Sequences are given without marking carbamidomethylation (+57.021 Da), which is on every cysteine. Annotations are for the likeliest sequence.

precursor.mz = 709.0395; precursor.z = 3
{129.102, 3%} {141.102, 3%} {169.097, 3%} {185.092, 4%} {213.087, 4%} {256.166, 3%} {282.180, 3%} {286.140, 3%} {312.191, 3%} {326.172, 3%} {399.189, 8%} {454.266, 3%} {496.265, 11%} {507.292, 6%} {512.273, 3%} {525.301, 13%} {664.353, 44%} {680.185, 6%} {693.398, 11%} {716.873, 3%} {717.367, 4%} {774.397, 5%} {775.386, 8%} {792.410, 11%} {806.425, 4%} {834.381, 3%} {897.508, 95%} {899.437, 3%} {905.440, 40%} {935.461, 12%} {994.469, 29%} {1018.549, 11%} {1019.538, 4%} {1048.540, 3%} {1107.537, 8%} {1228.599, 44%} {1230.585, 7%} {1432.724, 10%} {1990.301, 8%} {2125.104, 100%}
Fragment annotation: 496.27 -> y4, 664.35 -> y6 +PA, 792.41 -> y7 +Q, 994.47 -> y9 +SD, 1107.54 -> y10 +L, 1432.72 -> y13 +PDL, 716.87 -> y13²⁺, 312.19 -> b3 +TPL, 454.27 -> b5 +AA, 525.30 -> b6 +A, 693.40 -> b8 +PA, 1018.55 -> b11 +PDL, 774.40 -> y7-H2O, 775.39 -> y7-NH3, 507.29 -> b6-H2O, 2125.10 -> precursor, 256.17 -> LAA internal, 282.18 -> PLA internal, 326.17 -> PDL internal
Ranked matches:
1. TPLAAAPAPDLLSDQPAPHSR: 90%
Molecular formula: C93H149N27O30; Precursor error: +0.1 ppm; Explained intensity: 52%; Cleavages seen: 9 of 20; Source protein: Microtubule-associated protein 1A-like (LOC113508695, A0A7E5X2Y6); Residues: 1376-1396; Species: Trichoplusia ni; Precursor neutral mass: 2124.097 Da

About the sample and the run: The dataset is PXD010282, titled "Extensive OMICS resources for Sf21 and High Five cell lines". Species listed for the study: Spodoptera frugiperda and Trichoplusia ni. Experimental condition: strain: High Five; material: cells; extract: tryptic peptides, high pH reversed-phase prefractionated; method: MaxQuant Andromeda peak list, HCD FTMS. The peptides come from proteins digested with trypsin. Fragment m/z values are singly charged equivalents where a charge could be assigned, and as recorded otherwise.